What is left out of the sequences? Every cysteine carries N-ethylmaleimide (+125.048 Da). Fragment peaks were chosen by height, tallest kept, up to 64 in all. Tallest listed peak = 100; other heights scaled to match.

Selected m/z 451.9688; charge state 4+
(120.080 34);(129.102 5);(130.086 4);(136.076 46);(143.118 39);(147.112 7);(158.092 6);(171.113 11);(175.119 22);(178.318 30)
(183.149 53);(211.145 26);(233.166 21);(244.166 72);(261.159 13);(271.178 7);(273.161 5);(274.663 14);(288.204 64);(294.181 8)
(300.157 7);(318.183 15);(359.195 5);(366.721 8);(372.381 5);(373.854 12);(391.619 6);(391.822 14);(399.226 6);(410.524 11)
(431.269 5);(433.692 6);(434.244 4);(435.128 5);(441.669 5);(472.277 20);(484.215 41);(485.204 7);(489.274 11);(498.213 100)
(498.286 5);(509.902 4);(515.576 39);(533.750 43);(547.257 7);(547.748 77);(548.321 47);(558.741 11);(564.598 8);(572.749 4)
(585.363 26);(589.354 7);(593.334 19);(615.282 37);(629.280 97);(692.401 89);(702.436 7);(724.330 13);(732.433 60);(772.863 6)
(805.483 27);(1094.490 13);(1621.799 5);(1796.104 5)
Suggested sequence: IFPNEVQEVYPYLR and a calcium ion in place of two protons (+37.947 Da), position not fixed by the fragments [possible]
Neutral mass: 1803.846 Da
Annotation: y1 (175.119); y2 (288.204); y4 (548.321); y4++ (274.663); y11++ (724.330); y12++ (772.863); b2 (261.159); b9 (1094.490); y1-NH3 (158.092); y2-NH3 (271.178); y3-NH3 (434.244); a2 (233.166); immonium F (120.080); immonium Y (136.076)

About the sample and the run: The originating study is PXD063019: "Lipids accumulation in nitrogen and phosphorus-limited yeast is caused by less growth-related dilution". The study covers Yarrowia lipolytica and Rhodotorula toruloides. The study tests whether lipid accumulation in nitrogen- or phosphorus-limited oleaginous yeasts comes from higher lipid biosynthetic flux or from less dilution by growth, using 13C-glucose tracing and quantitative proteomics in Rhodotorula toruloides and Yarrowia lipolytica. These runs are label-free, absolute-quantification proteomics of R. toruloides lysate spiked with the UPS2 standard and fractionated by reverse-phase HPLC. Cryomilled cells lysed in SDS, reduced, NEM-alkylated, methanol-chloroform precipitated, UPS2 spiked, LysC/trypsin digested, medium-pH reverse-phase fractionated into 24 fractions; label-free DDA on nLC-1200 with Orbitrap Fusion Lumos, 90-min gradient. The sample: strain: IFO0880; material: cells; method: label-free data-dependent acquisition, Orbitrap Fusion Lumos. Proteolysis: trypsin. MS2 fragmentation method: HCD.